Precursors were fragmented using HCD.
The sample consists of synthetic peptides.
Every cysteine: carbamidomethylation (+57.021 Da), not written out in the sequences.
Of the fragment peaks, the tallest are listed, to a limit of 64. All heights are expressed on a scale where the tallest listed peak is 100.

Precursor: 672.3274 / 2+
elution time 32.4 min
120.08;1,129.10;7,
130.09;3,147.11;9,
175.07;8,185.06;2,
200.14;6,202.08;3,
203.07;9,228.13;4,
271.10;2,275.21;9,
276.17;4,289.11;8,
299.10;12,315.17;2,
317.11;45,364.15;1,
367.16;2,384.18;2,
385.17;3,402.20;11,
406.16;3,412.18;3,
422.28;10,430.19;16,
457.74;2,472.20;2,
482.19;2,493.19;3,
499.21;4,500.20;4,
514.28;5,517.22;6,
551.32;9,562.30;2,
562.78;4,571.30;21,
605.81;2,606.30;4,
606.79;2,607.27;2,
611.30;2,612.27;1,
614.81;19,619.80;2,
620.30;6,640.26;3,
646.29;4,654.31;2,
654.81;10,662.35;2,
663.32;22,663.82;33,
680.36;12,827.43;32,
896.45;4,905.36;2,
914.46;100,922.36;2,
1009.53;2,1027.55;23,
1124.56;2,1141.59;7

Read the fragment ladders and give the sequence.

Precursor neutral mass is 1342.640 Da (m/z 672.3274, charge state 2+).

The y series is read from the C-terminus and starts from water plus a proton (19.018):
y1 147.11: +128.09 = K
y2 275.21: +128.10 = K
y3 422.28: +147.07 = F
y4 551.32: +129.04 = E
y5 680.36: +129.04 = E
y6 827.43: +147.07 = F
y7 914.46: +87.03 = S
y8 1027.55: +113.09 = L/I
y9 1141.59: +114.04 = N
Difference between MH+ and the last y ion: 202.06 = a gap consistent with D + S

Beginning at a proton (1.007), read the b ions from the N-terminus:
b2 203.07: +202.06 = a gap consistent with A + M, or D + S
b3 317.11: +114.04 = N
b4 430.19: +113.08 = L/I
b5 517.22: +87.03 = S

The steps fix [202.06]NLSFEEFKK, where a mass stands for residues that they leave open. Leu and Ile weigh the same, so both are written L.

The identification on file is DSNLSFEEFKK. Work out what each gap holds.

DS weighs 202.059, for the gap of 202.06.
Peptide mass: 1342.640 Da (calculated).

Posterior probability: 99%
Interpreted peaks: y1 147.11, y2 275.21, y3 422.28, y4 551.32, y5 680.36, y6 827.43, y7 914.46, y7++ 457.74, y8 1027.55, y8++ 514.28, y9 1141.59, y9++ 571.30, y10++ 614.81, b2 203.07, b3 317.11, b4 430.19, b5 517.22, y1-H2O 129.10, y1-NH3 130.09, y5-H2O 662.35, y7-H2O 896.45, y8-H2O 1009.53, y9-NH3 1124.56, y9-H2O++ 562.30, y9-NH3++ 562.78, y10-H2O++ 605.81, y10-NH3++ 606.30, b2-H2O 185.06, b3-H2O 299.10, b4-H2O 412.18, b5-H2O 499.21, b5-NH3 500.20, b6-H2O 646.29, b8-NH3 905.36, a2 175.07, a3 289.11, a4 402.20, precursor-H2O++ 663.32, precursor-NH3++ 663.82, internal NL-CO 200.14, internal SN 202.08, internal NL 228.13, internal FK 276.17, internal SNL 315.17, internal SFE 364.15, internal FEE 406.16, internal SFEE 493.19, imm. F 120.08